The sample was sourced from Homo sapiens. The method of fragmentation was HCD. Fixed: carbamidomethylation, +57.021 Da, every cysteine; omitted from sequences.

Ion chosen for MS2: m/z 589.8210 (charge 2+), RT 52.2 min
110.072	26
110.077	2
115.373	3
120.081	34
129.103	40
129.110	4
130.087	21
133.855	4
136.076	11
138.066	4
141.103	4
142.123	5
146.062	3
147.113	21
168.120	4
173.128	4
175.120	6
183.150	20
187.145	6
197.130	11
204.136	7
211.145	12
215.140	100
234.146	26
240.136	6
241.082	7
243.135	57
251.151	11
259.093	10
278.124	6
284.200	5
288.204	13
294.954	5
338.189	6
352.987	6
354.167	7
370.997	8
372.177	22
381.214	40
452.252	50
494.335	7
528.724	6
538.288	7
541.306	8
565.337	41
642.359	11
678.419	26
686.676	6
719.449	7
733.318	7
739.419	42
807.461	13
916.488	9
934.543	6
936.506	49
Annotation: 147.113 = y_1; 234.146 = y_2; 381.214 = y_3; 452.252 = y_4; 565.337 = y_5; 678.419 = y_6; 807.461 = y_7; 936.506 = y_8; 243.135 = b_2; 372.177 = b_3; 129.103 = y_1-H2O; 130.087 = y_1-NH3; 354.167 = b_3-H2O; 215.140 = a_2; 241.082 = EE-H2O internal; 259.093 = EE internal; 120.081 = Imm-F
Assignment: LEEEIIAFSK
Confidence: firm, 99%
Other contenders: none found
Chemical formula: C54H87N11O18
Monoisotopic mass: 1177.6231 Da
Share of listed intensity explained: 64%
Bond coverage: 8 of 9
Organism: Homo sapiens
Measured neutral mass: 1177.627 Da
Order taken from the database: L1-E2